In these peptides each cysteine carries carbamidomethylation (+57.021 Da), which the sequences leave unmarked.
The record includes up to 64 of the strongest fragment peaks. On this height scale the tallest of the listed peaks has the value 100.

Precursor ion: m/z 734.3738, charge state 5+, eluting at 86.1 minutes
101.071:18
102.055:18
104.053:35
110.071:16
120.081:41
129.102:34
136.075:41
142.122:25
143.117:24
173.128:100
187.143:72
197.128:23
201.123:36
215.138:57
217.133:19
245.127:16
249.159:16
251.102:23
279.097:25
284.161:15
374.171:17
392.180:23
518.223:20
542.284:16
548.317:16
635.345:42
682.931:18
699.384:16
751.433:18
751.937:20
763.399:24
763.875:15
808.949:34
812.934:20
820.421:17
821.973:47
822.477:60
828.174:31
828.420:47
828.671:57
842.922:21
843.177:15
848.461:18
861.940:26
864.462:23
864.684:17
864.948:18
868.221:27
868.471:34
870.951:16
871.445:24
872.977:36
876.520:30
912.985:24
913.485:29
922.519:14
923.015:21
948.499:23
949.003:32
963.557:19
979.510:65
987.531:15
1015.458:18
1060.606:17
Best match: ITSGPFEPDLYKSEMEVQDAELKALLQSSASRK
Confidence: 90%
PTMs: none; Formula: C160H259N41O55S; Calculated mass: 3666.8451 Da; Backbone bonds with an ion: 10 of 32; Taxon: Homo sapiens; Precursor neutral mass: 3666.833 Da; Order not shown by the fragments: I1-T2, S3-E7, P8-E16, A20-K23, A24-L26, S29-K33
Assignments: 101.07 (Q immonium), 102.06 (E immonium), 104.05 (M immonium), 120.08 (F immonium), 129.10 (y1-H2O), 136.08 (Y immonium), 187.14 (a2), 197.13 (b2-H2O), 215.14 (b2), 284.16 (b3-H2O), 374.17 (internal-PFE), 392.18 (internal-DLY), 548.32 (y5), 635.35 (y6), 751.43 (y14^2+), 751.94 (y14^2+ M+1), 763.40 (y7), 808.95 (y15^2+), 864.46 (y16-NH3^2+), 872.98 (y16^2+), 922.52 (y17^2+), 923.02 (y17^2+ M+1), 979.51 (y26^3+), 1060.61 (y10)

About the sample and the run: Derived from Homo sapiens. The sample: extract: whole proteome; method: triplex SILAC (light/medium/heavy), basic reversed-phase fractionation, Q Exactive; silac mix: light lenalidomide 1 uM, medium lenalidomide 10 uM, heavy DMSO; fraction: 13. The proteins were cleaved with trypsin. MS2 fragmentation method: HCD.